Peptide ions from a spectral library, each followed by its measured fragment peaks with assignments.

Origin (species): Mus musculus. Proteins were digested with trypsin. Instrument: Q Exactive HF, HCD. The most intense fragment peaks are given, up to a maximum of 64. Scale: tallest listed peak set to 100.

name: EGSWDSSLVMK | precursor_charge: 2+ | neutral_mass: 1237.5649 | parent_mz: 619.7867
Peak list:
120.08 : 86
129.10 : 48 = y1-H2O
130.06 : 16
130.09 : 30 = y1-NH3
136.08 : 43
141.10 : 16
147.11 : 49 = y1
157.13 : 26
159.09 : 78 = immonium W
169.13 : 19
173.13 : 19
175.12 : 40
183.11 : 21
183.15 : 19
187.07 : 18 = b2
187.09 : 15
197.13 : 22
200.14 : 19
211.14 : 19
213.09 : 16
231.10 : 20
233.09 : 24
235.11 : 24
239.11 : 17
244.16 : 43
245.08 : 26
246.12 : 18
260.09 : 14
263.10 : 33
267.11 : 15
278.15 : 51 = y2
284.68 : 15
300.16 : 19
301.13 : 57
302.14 : 16
325.19 : 47
331.17 : 45
339.17 : 16
341.18 : 15
344.13 : 15
345.17 : 14
358.21 : 24
366.69 : 26
371.24 : 100
377.22 : 21 = y3
385.17 : 14
396.16 : 16
402.17 : 16
403.18 : 15
414.18 : 29
493.20 : 23
564.24 : 32
568.34 : 56
583.32 : 49
639.38 : 32
664.37 : 38 = y6
746.38 : 19
760.36 : 18
768.42 : 26
772.35 : 14
779.40 : 66 = y7
847.44 : 19
869.47 : 17
873.44 : 20
//
Conf.: 99%

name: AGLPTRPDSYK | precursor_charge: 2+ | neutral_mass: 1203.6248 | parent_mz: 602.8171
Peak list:
120.08 : 9
129.07 : 5 = b2
129.10 : 47 = y1-H2O
130.09 : 51 = y1-NH3
136.08 : 58 = immonium Y
143.12 : 8
147.11 : 58 = y1
156.08 : 12
175.12 : 14
200.10 : 11
202.09 : 4
204.13 : 8
209.10 : 5
219.11 : 5
222.04 : 13
242.15 : 4 = b3
246.12 : 18
247.11 : 40
257.12 : 9
264.13 : 24
266.16 : 21
274.12 : 11
284.17 : 38
286.14 : 9
292.13 : 9
301.13 : 4
304.97 : 5
310.18 : 17 = y2
345.15 : 5
346.14 : 5
355.21 : 9 = internal PTR
363.16 : 15
397.21 : 22 = y3
398.18 : 15
447.23 : 4
473.74 : 4 = y8-NH3^2
482.25 : 54 = y8^2
526.27 : 8
530.24 : 9
531.22 : 14
538.79 : 5 = y9^2
544.29 : 64
567.29 : 28 = y10^2
586.31 : 4
609.29 : 9 = y5
643.32 : 13
654.32 : 10 = internal PTRPDS
714.39 : 16
789.38 : 9
808.43 : 33 = b8
817.38 : 9
825.43 : 10
835.39 : 15
866.44 : 13 = y7
895.46 : 15 = b9
903.44 : 5
913.48 : 13
945.47 : 13 = y8-H2O
963.26 : 4
963.48 : 100 = y8
1030.53 : 21 = a10
1058.51 : 11 = b10
1076.55 : 4 = y9
1133.58 : 4 = y10
//
Conf.: 99%